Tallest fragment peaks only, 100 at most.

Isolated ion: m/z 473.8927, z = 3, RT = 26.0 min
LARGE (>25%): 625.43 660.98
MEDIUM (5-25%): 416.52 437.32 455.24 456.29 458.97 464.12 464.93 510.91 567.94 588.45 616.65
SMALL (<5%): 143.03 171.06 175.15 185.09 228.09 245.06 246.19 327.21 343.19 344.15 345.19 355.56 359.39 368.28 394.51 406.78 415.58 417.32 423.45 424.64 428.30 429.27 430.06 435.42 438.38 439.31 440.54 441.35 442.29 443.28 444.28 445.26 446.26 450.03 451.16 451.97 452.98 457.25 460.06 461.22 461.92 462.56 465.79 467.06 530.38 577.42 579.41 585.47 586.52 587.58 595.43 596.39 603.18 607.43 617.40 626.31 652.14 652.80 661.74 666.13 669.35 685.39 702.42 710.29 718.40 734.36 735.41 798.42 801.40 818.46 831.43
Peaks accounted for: 171.06 b2, 345.19 y3-NH3, 437.32 y7^2, 442.29 y4-NH3, 443.28 y4-NH3 isotope, 458.97 y4, 460.06 y4 isotope, 510.91 y8^2, 567.94 y9^2, 625.43 y10^2, 660.98 y11^2
Match: VADNFYNHPSQK 0.99
PTMs: none
Elemental formula: C63H90N18O20
Calculated mass: 1418.6579 Da
Intensity explained: 51%
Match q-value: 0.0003
Source protein: UDP-N-acetylmuramoyl-L-alanyl-D-glutamate--2,6-diaminopimelate ligase (murE, Q182Z8)
Organism: Clostridioides difficile
Neutral mass: 1418.656 Da

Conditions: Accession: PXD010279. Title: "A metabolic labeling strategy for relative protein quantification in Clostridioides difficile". Sample: Clostridioides difficile 630. Recorded for this sample: strain: 630Δerm; material: cells; extract: cytosolic protein fraction; medium: brain heart infusion (BHI) complex medium; time: late exponential phase; internal standard: 15N-labelled cells grown on 15N-CDCM. Enzymatic digestion was performed using trypsin. Setup: LTQ Orbitrap Velos, CID. Expect fragment mass errors of up to 0.5 m/z.